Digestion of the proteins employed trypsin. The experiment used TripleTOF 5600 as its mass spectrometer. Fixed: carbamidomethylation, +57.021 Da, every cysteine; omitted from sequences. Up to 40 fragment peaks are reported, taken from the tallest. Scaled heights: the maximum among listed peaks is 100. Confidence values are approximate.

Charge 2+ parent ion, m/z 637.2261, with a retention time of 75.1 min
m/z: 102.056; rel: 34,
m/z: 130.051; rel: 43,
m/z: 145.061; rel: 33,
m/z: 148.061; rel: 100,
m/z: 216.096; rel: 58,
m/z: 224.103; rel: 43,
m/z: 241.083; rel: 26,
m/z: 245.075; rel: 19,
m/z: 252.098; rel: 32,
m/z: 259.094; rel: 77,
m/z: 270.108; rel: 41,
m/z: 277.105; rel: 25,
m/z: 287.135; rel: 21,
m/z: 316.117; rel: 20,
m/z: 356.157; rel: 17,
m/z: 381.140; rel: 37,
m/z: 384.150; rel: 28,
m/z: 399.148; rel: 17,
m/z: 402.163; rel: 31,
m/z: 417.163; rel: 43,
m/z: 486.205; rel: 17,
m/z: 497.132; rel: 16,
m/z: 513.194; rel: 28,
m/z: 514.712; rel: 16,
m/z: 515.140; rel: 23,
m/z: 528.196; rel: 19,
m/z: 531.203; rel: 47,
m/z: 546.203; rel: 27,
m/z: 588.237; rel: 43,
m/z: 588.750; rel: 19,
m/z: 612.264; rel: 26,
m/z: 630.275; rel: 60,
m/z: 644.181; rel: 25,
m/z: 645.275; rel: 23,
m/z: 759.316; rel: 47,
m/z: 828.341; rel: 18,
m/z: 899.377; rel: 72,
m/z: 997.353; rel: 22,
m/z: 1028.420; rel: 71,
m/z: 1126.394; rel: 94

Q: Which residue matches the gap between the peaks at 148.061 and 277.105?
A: That is a gap of 129.044, so it matches glutamate (E) (residue mass 129.043).

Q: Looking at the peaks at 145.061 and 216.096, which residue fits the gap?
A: gap=71.035; residue=alanine (A); residue mass=71.037

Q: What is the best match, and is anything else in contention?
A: SGAADEVES[+79.9663]AEE 99%

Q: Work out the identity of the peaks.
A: y1 (148.061) | y2 (277.105) | y4 (515.140) | y5 (644.181) | b2 (145.061) | b3 (216.096) | b4 (287.135) | b5 (402.163) | b6 (531.203) | b7 (630.275) | b8 (759.316) | b10 (997.353) | b11 (1126.394) | y1-H2O (130.051) | y2-H2O (259.094) | y4-H3PO4 (417.163) | y4-H2O (497.132) | y5-H3PO4 (546.203) | y6-H3PO4 (645.275) | b5-H2O (384.150) | b6-H2O (513.194) | b7-H2O (612.264) | b9-H3PO4 (828.341) | b10-H3PO4 (899.377) | b11-H3PO4 (1028.420) | prec-H3PO4^2+ (588.237) | internal DE (245.075) | internal ADE (316.117) | imm E (102.056)

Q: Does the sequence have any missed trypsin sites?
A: The peptide contains none.